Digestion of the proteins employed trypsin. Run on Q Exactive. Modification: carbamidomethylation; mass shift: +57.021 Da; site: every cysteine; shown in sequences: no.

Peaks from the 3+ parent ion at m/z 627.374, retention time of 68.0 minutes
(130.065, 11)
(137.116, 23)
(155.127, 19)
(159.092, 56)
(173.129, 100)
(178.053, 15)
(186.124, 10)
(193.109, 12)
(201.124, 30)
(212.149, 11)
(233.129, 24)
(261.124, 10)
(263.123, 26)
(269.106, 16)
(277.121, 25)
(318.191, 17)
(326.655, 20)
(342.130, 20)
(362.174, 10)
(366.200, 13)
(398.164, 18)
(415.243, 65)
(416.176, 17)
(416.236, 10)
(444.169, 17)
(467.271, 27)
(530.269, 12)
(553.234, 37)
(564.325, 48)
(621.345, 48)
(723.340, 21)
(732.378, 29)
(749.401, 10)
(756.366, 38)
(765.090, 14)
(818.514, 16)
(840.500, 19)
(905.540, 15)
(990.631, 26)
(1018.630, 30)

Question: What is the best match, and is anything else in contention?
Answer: TVLQR[Label:13C(6)15N(4)]PLSLIQGPPGTGK[Label:13C(6)15N(2)] (99%)

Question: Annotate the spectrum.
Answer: y1 at 155.127; y2 at 212.149; y5 at 467.271; y6 at 564.325; y7 at 621.345; y8 at 749.401; y16(2+) at 840.500; b2 at 201.124; b7 at 818.514; b8 at 905.540; b9 at 1018.630; y1-18 at 137.116; y8-17 at 732.378; y8-18(2+) at 366.200; a2 at 173.129; a9 at 990.631

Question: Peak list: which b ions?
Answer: b2, b7, b8 and b9.